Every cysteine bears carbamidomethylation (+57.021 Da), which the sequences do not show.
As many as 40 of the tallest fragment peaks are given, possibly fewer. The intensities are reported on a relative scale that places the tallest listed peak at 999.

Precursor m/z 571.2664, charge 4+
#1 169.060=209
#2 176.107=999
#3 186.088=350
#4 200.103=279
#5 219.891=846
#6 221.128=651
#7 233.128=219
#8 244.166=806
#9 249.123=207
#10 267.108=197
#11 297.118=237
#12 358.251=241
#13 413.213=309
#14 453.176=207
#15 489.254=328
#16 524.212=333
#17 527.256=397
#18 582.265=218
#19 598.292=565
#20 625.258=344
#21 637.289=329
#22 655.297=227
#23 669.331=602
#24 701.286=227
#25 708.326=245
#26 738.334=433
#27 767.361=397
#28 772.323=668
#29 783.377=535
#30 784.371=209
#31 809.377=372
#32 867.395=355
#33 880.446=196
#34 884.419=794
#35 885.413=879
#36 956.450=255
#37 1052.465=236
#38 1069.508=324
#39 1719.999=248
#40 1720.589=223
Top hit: FTADHEALAQEGQTNAANHEK 0.99
Formula: C95H144N30O36; Mass error: +0.2 ppm; Explained intensity: 51%; Organism: Drosophila melanogaster; Neutral mass: 2281.036 Da
Interpreted peaks:
186.088 int GQ
200.103 y5^3+
221.128 a2
249.123 b2
267.108 int HE
413.213 y3
527.256 y4
598.292 y5
655.297 y12-NH3^2+
669.331 y6
701.286 b6
772.323 b7
783.377 y7
867.395 b8-H2O
884.419 y8
885.413 b8
956.450 b9
1052.465 y10-NH3
1069.508 y10

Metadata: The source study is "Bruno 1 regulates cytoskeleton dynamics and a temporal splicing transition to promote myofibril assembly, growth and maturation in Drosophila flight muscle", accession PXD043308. The material is from Drosophila melanogaster. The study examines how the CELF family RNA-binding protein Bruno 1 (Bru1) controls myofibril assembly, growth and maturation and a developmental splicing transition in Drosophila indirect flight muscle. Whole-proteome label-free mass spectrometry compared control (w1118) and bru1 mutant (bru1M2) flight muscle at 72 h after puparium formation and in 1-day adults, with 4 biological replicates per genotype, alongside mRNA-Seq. The protein sample was treated with trypsin for digestion. Instrument and fragmentation method: Q Exactive HF, HCD.